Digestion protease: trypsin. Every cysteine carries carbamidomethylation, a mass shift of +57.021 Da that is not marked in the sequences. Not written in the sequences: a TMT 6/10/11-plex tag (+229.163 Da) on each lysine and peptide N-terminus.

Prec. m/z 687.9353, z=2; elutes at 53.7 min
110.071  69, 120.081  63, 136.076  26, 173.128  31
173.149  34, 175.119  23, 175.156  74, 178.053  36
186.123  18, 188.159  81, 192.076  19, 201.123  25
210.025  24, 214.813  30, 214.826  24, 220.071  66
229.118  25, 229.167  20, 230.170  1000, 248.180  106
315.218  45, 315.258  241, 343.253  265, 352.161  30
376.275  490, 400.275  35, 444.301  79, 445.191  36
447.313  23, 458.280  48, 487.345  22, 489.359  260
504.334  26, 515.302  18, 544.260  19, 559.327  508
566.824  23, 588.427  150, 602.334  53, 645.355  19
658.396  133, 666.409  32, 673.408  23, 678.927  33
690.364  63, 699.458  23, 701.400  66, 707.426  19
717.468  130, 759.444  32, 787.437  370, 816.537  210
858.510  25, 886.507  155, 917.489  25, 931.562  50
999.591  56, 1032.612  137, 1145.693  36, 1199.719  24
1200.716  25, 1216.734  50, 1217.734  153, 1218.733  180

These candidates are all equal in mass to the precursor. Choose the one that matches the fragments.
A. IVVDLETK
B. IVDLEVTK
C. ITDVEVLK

ITDVEVLK (C). Series b and y, matched ions: 4 for A, 4 for B and 14 for C.

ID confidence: 99%
Interpreted peaks: internal-VE-28 = 201.123, internal-VE = 229.118, whole tag = 230.170, a1 = 315.258, b1 = 343.253, y1 = 376.275, b2 = 444.301, internal-TDVE = 445.191, y2 = 489.359, b3 = 559.327, y3 = 588.427, b4 = 658.396, parent-18^2 = 678.927, y4-18 = 699.458, y4 = 717.468, a5 = 759.444, b5 = 787.437, y5 = 816.537, a6 = 858.510, b6 = 886.507, y6 = 931.562, b7 = 999.591, y7 = 1032.612